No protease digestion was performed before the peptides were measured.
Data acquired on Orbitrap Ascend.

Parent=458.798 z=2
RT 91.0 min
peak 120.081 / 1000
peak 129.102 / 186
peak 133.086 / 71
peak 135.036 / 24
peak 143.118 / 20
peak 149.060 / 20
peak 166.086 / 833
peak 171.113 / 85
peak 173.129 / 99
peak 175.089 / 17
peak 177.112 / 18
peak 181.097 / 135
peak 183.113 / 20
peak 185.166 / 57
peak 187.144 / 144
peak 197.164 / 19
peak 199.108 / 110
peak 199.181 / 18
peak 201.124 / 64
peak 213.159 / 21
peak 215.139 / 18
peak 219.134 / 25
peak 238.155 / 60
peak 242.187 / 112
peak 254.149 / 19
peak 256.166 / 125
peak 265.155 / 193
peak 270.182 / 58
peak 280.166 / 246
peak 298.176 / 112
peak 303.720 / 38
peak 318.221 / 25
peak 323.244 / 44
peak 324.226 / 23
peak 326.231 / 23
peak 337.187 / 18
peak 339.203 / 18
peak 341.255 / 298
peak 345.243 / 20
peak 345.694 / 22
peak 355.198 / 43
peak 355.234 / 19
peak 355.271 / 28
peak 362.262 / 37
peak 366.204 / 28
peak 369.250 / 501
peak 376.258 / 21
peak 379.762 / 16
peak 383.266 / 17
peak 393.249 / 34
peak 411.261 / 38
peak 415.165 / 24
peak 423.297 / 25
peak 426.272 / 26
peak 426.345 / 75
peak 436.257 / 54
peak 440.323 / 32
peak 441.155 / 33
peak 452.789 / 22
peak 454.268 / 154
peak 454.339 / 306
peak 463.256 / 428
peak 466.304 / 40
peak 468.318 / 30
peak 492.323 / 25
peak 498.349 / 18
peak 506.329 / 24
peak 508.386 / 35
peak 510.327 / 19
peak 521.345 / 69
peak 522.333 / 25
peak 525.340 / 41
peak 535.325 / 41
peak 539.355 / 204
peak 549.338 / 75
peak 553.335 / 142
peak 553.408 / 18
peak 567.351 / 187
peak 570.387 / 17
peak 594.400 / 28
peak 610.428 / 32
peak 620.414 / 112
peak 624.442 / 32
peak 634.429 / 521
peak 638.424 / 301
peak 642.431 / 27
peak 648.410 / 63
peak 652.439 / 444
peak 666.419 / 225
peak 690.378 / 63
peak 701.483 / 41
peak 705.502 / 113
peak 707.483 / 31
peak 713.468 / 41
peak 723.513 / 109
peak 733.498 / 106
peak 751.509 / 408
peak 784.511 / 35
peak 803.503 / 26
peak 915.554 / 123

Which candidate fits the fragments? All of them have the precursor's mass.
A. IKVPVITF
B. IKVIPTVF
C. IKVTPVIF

Chosen: B (IKVIPTVF).

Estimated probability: 99%
Annotated peaks: F immonium = 120.081, y1 = 166.086, b6-H2O = 634.429, b6 = 652.439, y4 = 463.256, b7 = 751.509, b4 = 454.339, b3 = 341.255, int. PTV-H2O = 280.166, y2 = 265.155, int. PT-H2O = 181.097, int. PTV = 298.176, b2 = 242.187, int. PT = 199.108, a7 = 723.513, b7-H2O = 733.498, int. TV-CO = 173.129, int. PT-CO = 171.113, a4 = 426.345, int. TV = 201.124, int. VI-CO = 185.166, b3-H2O = 323.244, int. VIPT = 411.261, y7-H2O++ = 393.249, a6 = 624.442, y3 = 366.204, y7 = 803.503, b3-NH3 = 324.226, int. VI = 213.159, b7++ = 376.258, int. TV-H2O = 183.113